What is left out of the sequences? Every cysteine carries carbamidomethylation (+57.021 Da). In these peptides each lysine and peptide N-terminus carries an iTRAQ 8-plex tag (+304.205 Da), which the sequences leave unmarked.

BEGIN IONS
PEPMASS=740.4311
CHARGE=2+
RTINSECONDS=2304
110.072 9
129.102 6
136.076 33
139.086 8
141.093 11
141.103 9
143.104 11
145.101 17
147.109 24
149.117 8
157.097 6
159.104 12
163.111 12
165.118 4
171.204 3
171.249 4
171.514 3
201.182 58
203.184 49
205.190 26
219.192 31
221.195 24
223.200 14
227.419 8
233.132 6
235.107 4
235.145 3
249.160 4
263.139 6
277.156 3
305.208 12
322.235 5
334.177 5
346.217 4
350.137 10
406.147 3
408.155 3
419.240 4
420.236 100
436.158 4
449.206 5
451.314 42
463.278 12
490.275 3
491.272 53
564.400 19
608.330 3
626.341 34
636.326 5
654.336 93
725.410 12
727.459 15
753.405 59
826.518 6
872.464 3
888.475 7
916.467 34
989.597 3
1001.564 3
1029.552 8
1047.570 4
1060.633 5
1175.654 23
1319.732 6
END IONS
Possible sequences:
1. DAYVYLK (almost certain)
Mass error: -8.0 ppm
Matched intensity: 54%
Backbone bonds with an ion: 6 of 6
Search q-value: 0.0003
Taxon: Capra hircus
Observed mass: 1478.848 Da
Matched peaks:
136.076  Y immonium
235.107  internal AY
263.139  internal YV
420.236  b1
451.314  y1
463.278  a2
491.272  b2
564.400  y2
626.341  a3
636.326  b3-H2O
654.336  b3
725.410  a4
727.459  y3
753.405  b4
826.518  y4
888.475  a5
916.467  b5
989.597  y5
1029.552  b6
1060.633  y6

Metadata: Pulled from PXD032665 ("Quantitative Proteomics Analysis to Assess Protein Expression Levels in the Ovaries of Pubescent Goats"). Taxon: Capra hircus. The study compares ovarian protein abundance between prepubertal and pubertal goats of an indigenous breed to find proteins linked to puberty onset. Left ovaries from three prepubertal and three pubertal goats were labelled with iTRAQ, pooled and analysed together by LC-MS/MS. The sample: strain: Anhui white goat; material: ovary; itraq mix: prepubertal and pubertal ovaries. Digestion protease: trypsin. Spectra from Q Exactive HF.